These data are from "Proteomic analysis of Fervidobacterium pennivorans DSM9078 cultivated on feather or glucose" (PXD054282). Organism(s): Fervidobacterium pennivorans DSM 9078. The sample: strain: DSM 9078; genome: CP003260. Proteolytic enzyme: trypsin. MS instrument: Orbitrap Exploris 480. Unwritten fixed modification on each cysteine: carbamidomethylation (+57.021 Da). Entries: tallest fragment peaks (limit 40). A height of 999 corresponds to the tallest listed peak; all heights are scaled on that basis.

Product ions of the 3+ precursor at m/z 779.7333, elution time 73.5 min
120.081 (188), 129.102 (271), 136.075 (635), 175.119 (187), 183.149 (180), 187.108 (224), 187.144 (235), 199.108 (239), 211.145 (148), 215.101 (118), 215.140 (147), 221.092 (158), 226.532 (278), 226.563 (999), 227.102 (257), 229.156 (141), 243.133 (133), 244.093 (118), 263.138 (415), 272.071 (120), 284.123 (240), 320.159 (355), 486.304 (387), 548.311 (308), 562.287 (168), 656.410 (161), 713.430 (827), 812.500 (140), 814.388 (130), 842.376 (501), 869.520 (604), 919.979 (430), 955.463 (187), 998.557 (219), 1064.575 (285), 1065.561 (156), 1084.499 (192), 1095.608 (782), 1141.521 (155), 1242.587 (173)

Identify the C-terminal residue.
The residue is arginine (R).

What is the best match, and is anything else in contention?
1. GQSHFDGLIEGTPEGVGGIPITR (0.99)

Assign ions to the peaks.
y1 175.119, y4 486.304, y6 656.410, y7 713.430, y8 812.500, y9 869.520, y10 998.557, y11 1095.608, y11++ 548.311, b8 842.376, b9 955.463, b10 1084.499, b11 1141.521, b12 1242.587, a8 814.388, IP-CO internal 183.149, IT-CO internal 187.144, TP internal 199.108, IP internal 211.145, IT internal 215.140, PE internal 227.102, IE internal 243.133, PEG internal 284.123, imm(F) 120.081

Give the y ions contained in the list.
y1, y4, y6, y7, y8, y9, y10 and y11.